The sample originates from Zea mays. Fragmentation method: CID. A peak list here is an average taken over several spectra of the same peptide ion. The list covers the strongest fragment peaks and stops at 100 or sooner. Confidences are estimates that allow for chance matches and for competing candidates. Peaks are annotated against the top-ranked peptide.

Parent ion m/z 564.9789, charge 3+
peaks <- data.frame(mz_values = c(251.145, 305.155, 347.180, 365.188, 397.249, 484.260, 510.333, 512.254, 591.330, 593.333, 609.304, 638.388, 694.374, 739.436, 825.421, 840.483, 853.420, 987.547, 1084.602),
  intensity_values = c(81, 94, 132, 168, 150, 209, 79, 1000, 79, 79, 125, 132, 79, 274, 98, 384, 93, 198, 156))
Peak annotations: 397.249: y3, 510.333: y4, 638.388: y5, 739.436: y6, 840.483: y7, 987.547: y8, 1084.602: y9, 591.330: y10 2+, 251.145: b2, 365.188: b3, 512.254: b4, 609.304: b5, 305.155: b5 2+, 853.420: b7, 347.180: b3-H2O, 484.260: a4, 825.421: a7
Peptide: HLNFPPFTTQIHLK [99%]
Modifications: none
Elemental formula: C81H121N21O19
Matched intensity: 96%
Cleavages seen: 10 of 13